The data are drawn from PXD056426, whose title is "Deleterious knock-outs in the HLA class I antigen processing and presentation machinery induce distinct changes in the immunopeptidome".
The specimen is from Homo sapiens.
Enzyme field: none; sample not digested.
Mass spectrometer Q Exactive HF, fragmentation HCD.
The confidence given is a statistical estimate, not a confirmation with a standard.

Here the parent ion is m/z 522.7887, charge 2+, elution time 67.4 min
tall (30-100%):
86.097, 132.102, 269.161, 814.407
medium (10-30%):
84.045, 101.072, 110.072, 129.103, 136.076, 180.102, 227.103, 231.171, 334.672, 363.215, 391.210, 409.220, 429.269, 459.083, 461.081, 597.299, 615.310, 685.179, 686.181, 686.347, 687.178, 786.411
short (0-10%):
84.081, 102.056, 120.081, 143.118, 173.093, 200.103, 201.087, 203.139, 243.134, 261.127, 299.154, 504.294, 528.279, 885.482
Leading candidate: REEISAQVL
Confidence: very high
PTMs: none
Monoisotopic mass: 1043.5611 Da
Precursor mass error: +1.6 ppm
Explained intensity: 55%
Neutral mass: 1043.563 Da
Fragment matches:
- 84.045: imm. E-H2O
- 86.097: imm. L/I
- 101.072: imm. Q
- 102.056: imm. E
- 132.102: y1
- 200.103: int(AQ)
- 231.171: y2
- 243.134: int(EI)
- 299.154: b5-H2O++
- 334.672: b6-H2O++
- 528.279: b4
- 597.299: b5-H2O
- 615.310: b5
- 686.347: b6
- 786.411: a7
- 814.407: b7